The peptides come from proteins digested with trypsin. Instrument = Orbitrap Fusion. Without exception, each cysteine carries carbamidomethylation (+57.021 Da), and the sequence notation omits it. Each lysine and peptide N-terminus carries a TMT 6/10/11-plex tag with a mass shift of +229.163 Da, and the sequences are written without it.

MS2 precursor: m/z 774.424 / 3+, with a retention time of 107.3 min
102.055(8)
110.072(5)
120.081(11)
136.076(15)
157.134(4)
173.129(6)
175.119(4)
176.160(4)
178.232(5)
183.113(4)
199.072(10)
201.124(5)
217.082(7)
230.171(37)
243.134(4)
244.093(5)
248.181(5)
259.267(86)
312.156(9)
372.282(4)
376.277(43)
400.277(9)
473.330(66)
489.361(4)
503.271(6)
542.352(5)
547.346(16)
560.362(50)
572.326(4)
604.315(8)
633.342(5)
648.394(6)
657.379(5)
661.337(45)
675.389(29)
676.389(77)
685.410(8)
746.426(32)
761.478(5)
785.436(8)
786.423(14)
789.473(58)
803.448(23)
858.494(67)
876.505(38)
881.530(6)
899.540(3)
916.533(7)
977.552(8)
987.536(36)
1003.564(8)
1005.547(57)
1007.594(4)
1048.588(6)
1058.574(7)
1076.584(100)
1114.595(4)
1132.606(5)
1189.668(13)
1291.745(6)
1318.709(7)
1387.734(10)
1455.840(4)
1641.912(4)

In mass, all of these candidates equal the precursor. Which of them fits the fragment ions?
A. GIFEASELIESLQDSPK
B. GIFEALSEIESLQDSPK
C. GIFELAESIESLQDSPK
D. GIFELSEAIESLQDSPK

D. Matched ions (b and y): 14 for A, 14 for B, 15 for C and 17 for D.

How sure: 0.99
Peak assignments: {"1076.584": "b8", "676.389": "b4", "858.494": "b6-H2O", "473.330": "y2", "789.473": "b5", "1005.547": "b7", "560.362": "y3", "376.277": "y1", "876.505": "b6", "230.171": "cleaved tag", "987.536": "b7-H2O", "675.389": "y4", "803.448": "y5", "547.346": "b3", "786.423": "y5-NH3", "1189.668": "b9", "120.081": "F immonium", "1387.734": "b11-H2O", "199.072": "internal SE-H2O", "400.277": "b2", "102.055": "E immonium", "785.436": "y5-H2O", "1003.564": "y7", "977.552": "a7", "916.533": "y6", "217.082": "internal SE", "1318.709": "b10", "1058.574": "b8-H2O", "173.129": "internal LS-CO", "1048.588": "a8", "648.394": "a4", "244.093": "internal QD", "657.379": "y4-H2O", "761.478": "a5", "1132.606": "y8", "201.124": "internal LS", "542.352": "y3-H2O", "243.134": "internal EL", "183.113": "internal LS-H2O", "1114.595": "y8-H2O", "372.282": "a2"}